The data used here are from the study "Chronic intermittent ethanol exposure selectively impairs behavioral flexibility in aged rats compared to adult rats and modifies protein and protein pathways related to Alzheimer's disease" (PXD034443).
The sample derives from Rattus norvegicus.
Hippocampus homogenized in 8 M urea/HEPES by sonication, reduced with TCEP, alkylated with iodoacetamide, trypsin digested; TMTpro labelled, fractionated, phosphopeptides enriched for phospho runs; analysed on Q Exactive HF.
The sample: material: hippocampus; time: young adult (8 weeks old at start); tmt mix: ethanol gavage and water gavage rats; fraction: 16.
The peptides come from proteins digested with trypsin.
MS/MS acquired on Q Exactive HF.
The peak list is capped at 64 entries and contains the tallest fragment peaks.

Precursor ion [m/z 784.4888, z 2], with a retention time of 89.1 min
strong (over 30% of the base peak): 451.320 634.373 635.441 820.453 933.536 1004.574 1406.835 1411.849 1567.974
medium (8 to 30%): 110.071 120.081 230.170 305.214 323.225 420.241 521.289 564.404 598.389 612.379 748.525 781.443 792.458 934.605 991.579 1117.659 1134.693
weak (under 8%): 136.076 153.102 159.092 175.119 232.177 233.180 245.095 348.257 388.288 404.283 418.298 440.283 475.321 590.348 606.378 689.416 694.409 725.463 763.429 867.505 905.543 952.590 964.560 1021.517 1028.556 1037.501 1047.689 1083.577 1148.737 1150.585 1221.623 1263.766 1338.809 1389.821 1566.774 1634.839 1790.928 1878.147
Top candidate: (+304.21)-DTLWLALK(+304.21)
How sure: 99%
Lower-ranked matches: none in contention
Mods: a TMTpro tag on the N-terminus and a TMTpro tag on K8
Explained intensity: 55%
Cleavages seen: 7 of 7
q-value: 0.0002
Measured neutral mass: 1566.963 Da
Peak labels: 451.320 (y1+), 564.404 (y2+), 635.441 (y3+), 748.525 (y4+), 934.605 (y5+), 1047.689 (y6+), 1148.737 (y7+), 420.241 (b1+), 521.289 (b2+), 634.373 (b3+), 820.453 (b4+), 933.536 (b5+), 1004.574 (b6+), 1117.659 (b7+), 606.378 (a3+), 792.458 (a4+), 905.543 (a5+), 1567.974 (p+), 159.092 (Imm-W), 305.214 (tag ion)
Probable second peptide in the scan: (+304.21)-ELFSPLHALNFGIGGDTTR [z=3] - 175.119 (y1+), 694.409 (b3+), 781.443 (b4+), 991.579 (b6+), 1037.501 (y10+), 1150.585 (y11+), 1221.623 (y12+)